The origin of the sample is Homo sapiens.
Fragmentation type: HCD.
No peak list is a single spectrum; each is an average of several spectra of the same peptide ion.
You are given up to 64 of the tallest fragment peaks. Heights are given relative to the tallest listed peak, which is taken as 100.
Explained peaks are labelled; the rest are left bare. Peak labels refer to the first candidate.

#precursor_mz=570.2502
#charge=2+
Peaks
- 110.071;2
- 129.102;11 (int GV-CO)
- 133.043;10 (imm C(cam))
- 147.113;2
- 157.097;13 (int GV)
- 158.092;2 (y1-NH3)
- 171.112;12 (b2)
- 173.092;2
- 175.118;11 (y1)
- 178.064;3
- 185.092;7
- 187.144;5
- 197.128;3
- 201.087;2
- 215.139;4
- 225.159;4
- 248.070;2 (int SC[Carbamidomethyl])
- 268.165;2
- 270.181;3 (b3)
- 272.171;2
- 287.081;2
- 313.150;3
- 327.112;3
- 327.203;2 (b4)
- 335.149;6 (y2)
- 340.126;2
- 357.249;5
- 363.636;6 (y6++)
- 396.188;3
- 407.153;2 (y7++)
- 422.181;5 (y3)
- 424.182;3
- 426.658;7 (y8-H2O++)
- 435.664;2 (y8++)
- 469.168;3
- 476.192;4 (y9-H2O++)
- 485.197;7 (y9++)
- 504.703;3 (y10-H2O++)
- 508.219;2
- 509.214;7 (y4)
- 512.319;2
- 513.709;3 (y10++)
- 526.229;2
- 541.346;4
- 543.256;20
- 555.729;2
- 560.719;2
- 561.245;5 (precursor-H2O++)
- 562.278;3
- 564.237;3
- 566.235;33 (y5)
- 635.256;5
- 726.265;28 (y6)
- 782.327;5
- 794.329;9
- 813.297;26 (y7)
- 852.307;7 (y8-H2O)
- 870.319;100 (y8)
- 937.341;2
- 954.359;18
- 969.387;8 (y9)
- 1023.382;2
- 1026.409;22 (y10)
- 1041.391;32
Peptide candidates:
1. LGVGSC[Carbamidomethyl]GSSC[Carbamidomethyl]R: high
Modified residues: carbamidomethylation on C6 and carbamidomethylation on C10